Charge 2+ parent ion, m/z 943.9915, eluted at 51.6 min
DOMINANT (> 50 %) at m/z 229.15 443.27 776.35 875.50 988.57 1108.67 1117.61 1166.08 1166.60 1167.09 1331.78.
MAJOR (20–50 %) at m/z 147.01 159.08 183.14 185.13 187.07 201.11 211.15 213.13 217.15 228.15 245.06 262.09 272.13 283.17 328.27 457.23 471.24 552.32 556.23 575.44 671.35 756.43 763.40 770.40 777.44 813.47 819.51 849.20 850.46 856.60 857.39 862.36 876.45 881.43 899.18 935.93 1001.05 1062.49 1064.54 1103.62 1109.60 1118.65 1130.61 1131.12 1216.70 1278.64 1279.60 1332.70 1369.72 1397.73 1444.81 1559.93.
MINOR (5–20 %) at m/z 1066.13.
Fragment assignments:
201.11 a2
211.15 b2-H2O
229.15 b2
328.27 b3
443.27 b4
556.23 b5
575.44 y5
671.35 b6
770.40 b7
776.35 y7
777.44 y7+i
857.39 y8-H2O
875.50 y8
876.45 y8+i
881.43 b8-H2O
988.57 y9
1117.61 y10
1118.65 y10+i
1216.70 y11
1331.78 y12
1332.70 y12+i
1369.72 b13
1444.81 y13
1559.93 y14
Likeliest peptide: DLVDIDVEIVSNGETIR
Posterior probability: 0.99
Modifications: none | Elemental formula: C80H135N21O31 | Monoisotopic mass: 1885.9633 Da | Precursor error: +2.7 ppm | Matched intensity: 46% | Organism: Nitrosopumilus maritimus | Residues whose order the peaks leave open: D1-L2, S11-N12, E14-R17

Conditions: The sample comes from Nitrosopumilus maritimus SCM1. Conditions of this sample: strain: SCM1; material: whole cells; medium: trace metal clean medium with 1 mM ammonia. Proteins were subjected to digestion with trypsin. Tandem mass spectra were obtained on Orbitrap Fusion. MS2 resolution: low (0.5 m/z tolerance).